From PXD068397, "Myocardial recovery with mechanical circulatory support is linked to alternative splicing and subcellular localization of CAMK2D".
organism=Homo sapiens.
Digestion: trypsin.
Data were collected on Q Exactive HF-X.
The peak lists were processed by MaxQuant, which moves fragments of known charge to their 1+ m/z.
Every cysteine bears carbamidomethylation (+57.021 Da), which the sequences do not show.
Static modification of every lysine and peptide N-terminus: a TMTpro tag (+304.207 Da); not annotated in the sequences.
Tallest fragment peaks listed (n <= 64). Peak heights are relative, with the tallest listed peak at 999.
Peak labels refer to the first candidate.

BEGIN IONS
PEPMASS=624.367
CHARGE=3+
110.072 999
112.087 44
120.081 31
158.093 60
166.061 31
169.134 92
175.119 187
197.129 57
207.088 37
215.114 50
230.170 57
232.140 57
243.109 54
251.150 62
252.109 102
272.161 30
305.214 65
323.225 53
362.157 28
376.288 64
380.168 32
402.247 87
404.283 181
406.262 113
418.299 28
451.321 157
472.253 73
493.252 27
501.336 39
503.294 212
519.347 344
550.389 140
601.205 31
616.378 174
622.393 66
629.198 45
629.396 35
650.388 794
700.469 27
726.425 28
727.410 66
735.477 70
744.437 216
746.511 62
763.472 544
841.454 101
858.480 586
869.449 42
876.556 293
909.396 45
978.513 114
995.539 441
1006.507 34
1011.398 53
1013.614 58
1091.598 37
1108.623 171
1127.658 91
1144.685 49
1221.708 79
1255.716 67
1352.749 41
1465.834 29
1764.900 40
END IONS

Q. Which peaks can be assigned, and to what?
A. y_1 +R = 175.119, y_2 +G = 232.140, y_4 +GI = 402.247, y_5 +T = 503.294, y_6 +I = 616.378, y_7 +Q = 744.437, y_8 +N = 858.480, y_9 +H = 995.539, y_10 +L = 1108.623, y_11 +I = 1221.708, y_12 +M = 1352.749, y_13 +L = 1465.834, b_1 +T = 406.262, b_2 +L = 519.347, b_3 +M = 650.388, b_4 +I = 763.472, b_5 +L = 876.556, b_6 +H = 1013.614, b_7 +N = 1127.658, b_8 +Q = 1255.716, y_1-NH3 = 158.093, y_2-NH3 = 215.114, y_7-H2O = 726.425, y_7-NH3 = 727.410, y_8-NH3 = 841.454, y_9-NH3 = 978.513, y_10-NH3 = 1091.598, b_2-H2O = 501.336, a_3 = 622.393, a_4 = 735.477, int NQ = 243.109, int LH = 251.150, int HN = 252.109, int ITG = 272.161, int HNQ = 380.168, int LHNQ = 493.252, imm H = 110.072, imm R-NH3 = 112.087, intact tag = 305.214

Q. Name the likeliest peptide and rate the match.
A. TLMILHNQITGIGR
Match confidence: high

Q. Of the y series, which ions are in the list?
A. y1, y2, y4, y5, y6, y7, y8, y9, y10, y11, y12 and y13.

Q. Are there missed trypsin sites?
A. There are none.

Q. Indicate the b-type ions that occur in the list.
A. b1, b2, b3, b4, b5, b6, b7 and b8.